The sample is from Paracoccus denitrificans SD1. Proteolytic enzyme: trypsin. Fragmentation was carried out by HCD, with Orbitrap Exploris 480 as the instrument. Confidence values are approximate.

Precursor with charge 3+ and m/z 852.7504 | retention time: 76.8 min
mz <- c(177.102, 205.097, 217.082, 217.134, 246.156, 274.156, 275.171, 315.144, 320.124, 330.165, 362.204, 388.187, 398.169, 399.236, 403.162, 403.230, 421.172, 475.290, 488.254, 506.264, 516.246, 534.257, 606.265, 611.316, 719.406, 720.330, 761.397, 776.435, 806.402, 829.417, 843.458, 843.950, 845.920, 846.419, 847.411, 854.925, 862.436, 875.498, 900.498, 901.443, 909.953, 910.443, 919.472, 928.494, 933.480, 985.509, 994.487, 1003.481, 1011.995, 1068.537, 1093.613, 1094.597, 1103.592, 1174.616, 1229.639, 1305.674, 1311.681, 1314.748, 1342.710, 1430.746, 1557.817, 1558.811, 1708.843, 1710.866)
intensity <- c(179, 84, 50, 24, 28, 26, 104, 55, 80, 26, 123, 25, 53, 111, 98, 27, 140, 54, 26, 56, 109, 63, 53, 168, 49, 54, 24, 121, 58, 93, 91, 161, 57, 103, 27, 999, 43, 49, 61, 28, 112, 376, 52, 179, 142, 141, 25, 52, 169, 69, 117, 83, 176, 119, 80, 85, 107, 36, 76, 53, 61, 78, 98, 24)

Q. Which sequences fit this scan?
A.
#1 GFDTLWQPGQDHAGIATQMVVER: 0.99

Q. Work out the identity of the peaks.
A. 854.925 = y16++, 910.443 = y17-NH3++, 177.102 = a2, 1103.592 = y10, 1011.995 = y18++, 933.480 = y8, 421.172 = b4, 1174.616 = y11, 909.953 = y17-H2O++, 516.246 = b5-H2O, 1311.681 = y12, 846.419 = y16-NH3++, 403.162 = b4-H2O, 1708.843 = y16, 205.097 = b2, 320.124 = b3, 1068.537 = y19++, 534.257 = b5, 806.402 = y15++, 845.920 = y16-H2O++, 506.264 = a5, 315.144 = internal WQ, 720.330 = b6, 398.169 = internal PGQD, 606.265 = internal PGQDHA, 1003.481 = y18-NH3++, 217.082 = internal DT, 862.436 = y7, 403.230 = y3, 330.165 = internal DTL, 761.397 = y6
Likely interfering peptide: RIEPDFAVGPFLSGAK (2+, m/z 852.46): 275.171 = y3, 362.204 = y4, 399.236 = b3, 475.290 = y5, 611.316 = b5, 719.406 = y7, 776.435 = y8, 829.417 = b7, 875.498 = y9, 928.494 = b8, 985.509 = b9, 1229.639 = b11, 1342.710 = b12